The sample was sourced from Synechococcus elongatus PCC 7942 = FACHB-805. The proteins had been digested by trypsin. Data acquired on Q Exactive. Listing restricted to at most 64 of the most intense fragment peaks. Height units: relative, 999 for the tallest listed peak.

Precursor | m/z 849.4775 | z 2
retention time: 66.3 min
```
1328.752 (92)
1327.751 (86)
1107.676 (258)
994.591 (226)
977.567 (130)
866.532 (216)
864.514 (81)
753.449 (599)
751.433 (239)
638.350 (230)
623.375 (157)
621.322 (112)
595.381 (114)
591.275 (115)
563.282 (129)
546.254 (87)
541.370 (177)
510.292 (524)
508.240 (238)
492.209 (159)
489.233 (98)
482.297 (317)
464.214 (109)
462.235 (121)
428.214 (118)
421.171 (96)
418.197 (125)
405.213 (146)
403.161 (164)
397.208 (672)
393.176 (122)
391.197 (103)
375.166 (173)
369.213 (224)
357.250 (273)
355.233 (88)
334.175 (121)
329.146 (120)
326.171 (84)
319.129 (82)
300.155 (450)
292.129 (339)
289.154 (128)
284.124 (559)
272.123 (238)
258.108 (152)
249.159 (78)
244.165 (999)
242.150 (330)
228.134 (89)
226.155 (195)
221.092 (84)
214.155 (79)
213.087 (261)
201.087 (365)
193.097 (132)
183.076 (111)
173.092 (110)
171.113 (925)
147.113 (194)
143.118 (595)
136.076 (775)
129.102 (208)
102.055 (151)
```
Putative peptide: VAEAGYIQLPDALLPK (high)
Mods: none
Calculated mass: 1696.9400 Da
Precursor mass error: +0.3 ppm
Bond coverage: 12 of 15
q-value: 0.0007
Protein: Phosphate-binding protein (Synpcc7942_2444, Q31KE5)
Residues: 294-309
Species: Synechococcus elongatus
Neutral mass: 1696.940 Da
Termini: one end was not made by the enzyme
Residues the ladder does not order: V1-A2, P10-D11, A12-L13
Peak assignments: 102.055 (Imm-E), 129.102 (y1-H2O), 136.076 (Imm-Y), 143.118 (a2), 147.113 (y1), 171.113 (b2), 173.092 (int AE-CO), 183.076 (int AE-H2O), 193.097 (int GY-CO), 201.087 (int AE), 213.087 (int PD), 214.155 (int IQ-CO), 221.092 (int GY), 226.155 (y2-H2O), 242.150 (int IQ), 244.165 (y2), 258.108 (int EAG), 272.123 (int AEA), 284.124 (int PDA), 292.129 (int AGY), 300.155 (b3), 326.171 (int LPD), 329.146 (int AEAG), 334.175 (int GYI), 355.233 (int IQL), 357.250 (y3), 397.208 (int LPDA), 405.213 (int YIQ), 421.171 (int EAGY), 428.214 (b5), 462.235 (int GYIQ), 510.292 (int PDALL), 541.370 (y5), 563.282 (a6), 591.275 (b6), 753.449 (y7), 866.532 (y8), 977.567 (y9-NH3), 994.591 (y9), 1107.676 (y10), 1327.751 (y12), 1328.752 (y12+i)